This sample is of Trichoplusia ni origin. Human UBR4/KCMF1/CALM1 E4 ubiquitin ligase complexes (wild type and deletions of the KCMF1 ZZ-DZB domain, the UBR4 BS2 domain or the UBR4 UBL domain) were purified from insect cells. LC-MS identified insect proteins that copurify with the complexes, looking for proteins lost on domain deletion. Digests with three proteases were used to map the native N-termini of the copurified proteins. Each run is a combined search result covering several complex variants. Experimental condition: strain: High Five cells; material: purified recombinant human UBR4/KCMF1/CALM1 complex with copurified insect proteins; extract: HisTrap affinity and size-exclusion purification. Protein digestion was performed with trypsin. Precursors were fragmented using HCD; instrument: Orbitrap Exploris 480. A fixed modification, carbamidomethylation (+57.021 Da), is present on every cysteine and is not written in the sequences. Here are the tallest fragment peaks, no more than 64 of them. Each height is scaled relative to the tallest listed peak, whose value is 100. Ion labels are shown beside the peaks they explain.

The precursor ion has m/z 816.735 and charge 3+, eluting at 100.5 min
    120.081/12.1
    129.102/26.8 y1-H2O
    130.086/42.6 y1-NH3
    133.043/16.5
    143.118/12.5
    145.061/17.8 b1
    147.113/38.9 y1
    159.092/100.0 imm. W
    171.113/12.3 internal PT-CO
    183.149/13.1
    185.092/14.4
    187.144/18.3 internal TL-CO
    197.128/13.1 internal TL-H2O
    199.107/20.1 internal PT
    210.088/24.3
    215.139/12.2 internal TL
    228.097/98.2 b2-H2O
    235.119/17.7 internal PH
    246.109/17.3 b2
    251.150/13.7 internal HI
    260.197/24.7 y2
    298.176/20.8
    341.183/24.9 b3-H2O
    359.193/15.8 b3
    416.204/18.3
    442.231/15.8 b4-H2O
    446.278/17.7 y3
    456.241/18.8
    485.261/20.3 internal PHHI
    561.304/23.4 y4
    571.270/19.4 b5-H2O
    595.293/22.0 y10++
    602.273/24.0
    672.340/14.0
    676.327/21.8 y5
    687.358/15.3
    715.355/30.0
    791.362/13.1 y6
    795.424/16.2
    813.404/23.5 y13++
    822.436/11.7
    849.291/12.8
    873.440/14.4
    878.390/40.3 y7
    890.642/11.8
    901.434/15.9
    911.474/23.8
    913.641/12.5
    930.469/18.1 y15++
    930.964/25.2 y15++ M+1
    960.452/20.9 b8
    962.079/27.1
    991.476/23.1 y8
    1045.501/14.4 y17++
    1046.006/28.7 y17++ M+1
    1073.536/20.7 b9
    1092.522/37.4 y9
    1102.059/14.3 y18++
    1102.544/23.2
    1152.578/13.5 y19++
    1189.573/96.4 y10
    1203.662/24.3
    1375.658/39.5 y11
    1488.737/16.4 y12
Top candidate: [Carbamyl]-TTLTEPHHIWPTLSDDDWIK
Match probability: 0.85
Competing matches: none
Molecular formula: C111H162N28O35
Theoretical neutral mass: 2447.1757 Da
Protein's organism: Trichoplusia ni
Neutral mass: 2447.183 Da